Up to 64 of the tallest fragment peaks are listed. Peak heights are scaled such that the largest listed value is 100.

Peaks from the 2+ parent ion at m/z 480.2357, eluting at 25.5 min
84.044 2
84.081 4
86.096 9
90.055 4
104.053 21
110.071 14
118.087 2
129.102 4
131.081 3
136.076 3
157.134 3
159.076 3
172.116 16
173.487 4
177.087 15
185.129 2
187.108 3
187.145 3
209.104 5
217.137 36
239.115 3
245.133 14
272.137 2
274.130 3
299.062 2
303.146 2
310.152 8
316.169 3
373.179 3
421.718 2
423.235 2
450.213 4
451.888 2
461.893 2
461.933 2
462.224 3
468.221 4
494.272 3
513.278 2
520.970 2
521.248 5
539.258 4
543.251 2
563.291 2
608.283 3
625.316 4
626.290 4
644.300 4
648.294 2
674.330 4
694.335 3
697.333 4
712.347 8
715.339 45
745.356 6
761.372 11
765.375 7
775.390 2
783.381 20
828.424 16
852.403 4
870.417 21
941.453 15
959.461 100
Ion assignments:
m/z 86.096: Imm-L/I
m/z 90.055: y1
m/z 104.053: Imm-M
m/z 110.071: Imm-H
m/z 157.134: internal-LA-CO
m/z 159.076: y2-H2O
m/z 177.087: y2
m/z 185.129: internal-LA
m/z 209.104: internal-HA
m/z 217.137: a2
m/z 239.115: internal-TH
m/z 245.133: b2
m/z 310.152: internal-ATH
m/z 316.169: b3
m/z 423.235: internal-LATH
m/z 543.251: y6
m/z 625.316: b6
m/z 626.290: y7-H2O
m/z 644.300: y7
m/z 694.335: b7-H2O
m/z 697.333: y8-H2O
m/z 712.347: b7
m/z 715.339: y8
m/z 765.375: b8-H2O
m/z 783.381: b8
m/z 828.424: y9
m/z 852.403: b9-H2O
m/z 870.417: b9
m/z 959.461: precursor
Best candidate: MLATHASASA - 0.99
Modifications: none; Formula: C39H66N12O14S; Calculated monoisotopic mass: 958.4542 Da; Precursor mass error: +2.7 ppm; Cleavages seen: 8 of 9; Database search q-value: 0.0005; Protein match: Forkhead box protein K2 (FOXK2, Q01167); Taxon: Homo sapiens; Observed mass: 958.457 Da

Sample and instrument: Species: Homo sapiens. Experimental condition: run type: fraction series; strain: SK-N-MC expressing HLA-A*02:01; material: cells; health: Ewing sarcoma; treatment: untreated; extract: HLA class I peptides (bb7.2 immunoprecipitation); fraction: 9. Sample preparation did not include digestion with a protease. Analysis was carried out on Orbitrap Fusion.